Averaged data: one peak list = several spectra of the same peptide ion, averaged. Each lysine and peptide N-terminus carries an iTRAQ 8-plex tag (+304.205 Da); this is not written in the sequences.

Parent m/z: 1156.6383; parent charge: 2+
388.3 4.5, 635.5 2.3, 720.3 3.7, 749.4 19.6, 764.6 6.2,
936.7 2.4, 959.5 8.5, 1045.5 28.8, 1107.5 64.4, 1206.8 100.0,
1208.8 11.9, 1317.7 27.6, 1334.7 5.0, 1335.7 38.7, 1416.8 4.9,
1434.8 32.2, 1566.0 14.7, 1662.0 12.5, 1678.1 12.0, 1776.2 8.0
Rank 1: TTELEVEPDETILSK
Confidence: high
Molecular formula: C87[13C]14H170N22[15N]2O36; Theoretical neutral mass: 2311.2620 Da; Organism: Arabidopsis thaliana
Assignments: {"b4": 749.4, "y4": 764.6, "b6-H2O": 959.5, "y8": 1206.8, "y9-H2O": 1317.7, "y9": 1335.7, "y10-H2O": 1416.8, "y10": 1434.8, "b12": 1662.0}

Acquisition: In terms of species, the sample is from Arabidopsis thaliana. MS/MS fragmentation: CID. Fragments were measured at unit resolution, so match them within 0.5 m/z.